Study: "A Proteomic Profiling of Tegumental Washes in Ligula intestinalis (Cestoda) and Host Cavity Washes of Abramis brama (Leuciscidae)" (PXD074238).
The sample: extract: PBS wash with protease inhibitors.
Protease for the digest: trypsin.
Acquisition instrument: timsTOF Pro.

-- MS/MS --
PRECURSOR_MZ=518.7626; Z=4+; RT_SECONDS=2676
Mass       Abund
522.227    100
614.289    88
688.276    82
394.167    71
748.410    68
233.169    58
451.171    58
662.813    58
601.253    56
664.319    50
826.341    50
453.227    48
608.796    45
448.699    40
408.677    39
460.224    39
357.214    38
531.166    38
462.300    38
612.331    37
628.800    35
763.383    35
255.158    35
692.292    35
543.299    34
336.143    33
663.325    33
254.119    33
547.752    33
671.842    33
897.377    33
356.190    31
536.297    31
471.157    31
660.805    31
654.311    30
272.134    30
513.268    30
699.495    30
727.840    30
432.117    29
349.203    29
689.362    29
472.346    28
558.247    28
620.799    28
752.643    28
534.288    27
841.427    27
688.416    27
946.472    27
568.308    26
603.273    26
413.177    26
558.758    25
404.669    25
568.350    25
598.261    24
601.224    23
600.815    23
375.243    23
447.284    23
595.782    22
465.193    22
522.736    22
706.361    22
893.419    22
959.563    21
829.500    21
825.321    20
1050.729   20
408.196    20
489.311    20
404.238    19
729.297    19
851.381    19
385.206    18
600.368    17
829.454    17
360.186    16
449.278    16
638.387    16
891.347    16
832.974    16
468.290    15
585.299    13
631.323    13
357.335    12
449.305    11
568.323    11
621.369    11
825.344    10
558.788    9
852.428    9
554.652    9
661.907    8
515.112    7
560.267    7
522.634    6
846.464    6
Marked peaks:
| m/z | ion |
|---|---|
| 601.253 | y4+ |
| 688.276 | y5+ +S |
| 825.344 | y6+ +H |
| 413.177 | y6++ |
| 448.699 | y7++ +A |
| 522.227 | y8++ +F |
| 614.289 | y10++ +LA |
| 662.813 | y11++ +P |
| 748.410 | b6+ |
| 404.669 | y6-NH3++ |
| 654.311 | y11-NH3++ |
| 233.169 | a2+ |
| 357.214 | int K(me)AE(me) |
Peptide matches:
  FLMK(me)AE(me)PLAFAHSHEC(cam)R (0.35)
  anything else (0.65)